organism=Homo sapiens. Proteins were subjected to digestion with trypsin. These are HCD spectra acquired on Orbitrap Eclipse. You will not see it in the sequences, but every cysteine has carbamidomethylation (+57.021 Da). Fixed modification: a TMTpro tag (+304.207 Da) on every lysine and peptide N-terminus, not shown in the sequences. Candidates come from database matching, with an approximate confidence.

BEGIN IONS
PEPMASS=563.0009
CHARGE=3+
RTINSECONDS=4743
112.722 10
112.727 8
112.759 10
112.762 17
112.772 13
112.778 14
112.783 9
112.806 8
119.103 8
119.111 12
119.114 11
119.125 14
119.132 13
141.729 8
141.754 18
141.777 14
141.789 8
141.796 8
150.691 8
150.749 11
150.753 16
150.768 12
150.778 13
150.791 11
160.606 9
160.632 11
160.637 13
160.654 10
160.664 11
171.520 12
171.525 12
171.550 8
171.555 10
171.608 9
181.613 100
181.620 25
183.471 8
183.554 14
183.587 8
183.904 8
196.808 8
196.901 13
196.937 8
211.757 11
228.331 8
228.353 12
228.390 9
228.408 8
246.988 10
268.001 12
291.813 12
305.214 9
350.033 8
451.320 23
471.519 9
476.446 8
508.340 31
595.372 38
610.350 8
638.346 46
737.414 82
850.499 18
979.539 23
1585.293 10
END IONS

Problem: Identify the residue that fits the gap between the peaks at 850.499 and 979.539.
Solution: The difference is 129.040, which corresponds to glutamate (E), residue mass 129.043.

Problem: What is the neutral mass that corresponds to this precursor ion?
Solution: 1685.981 Da = 3 × (m/z − 1.00728).

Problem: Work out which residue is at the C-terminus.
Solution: Residue: lysine (K).

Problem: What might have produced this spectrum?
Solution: FGEVLEISGK (99%)

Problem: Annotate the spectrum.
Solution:
ion	m/z
intact tag	305.21
y1	451.32
y2	508.34
y3	595.37
a3	610.35
b3	638.35
b4	737.41
b5	850.50
b6	979.54

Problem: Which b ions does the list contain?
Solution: b3, b4, b5 and b6.

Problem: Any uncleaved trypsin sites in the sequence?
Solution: Zero.

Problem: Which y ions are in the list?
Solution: y1, y2 and y3.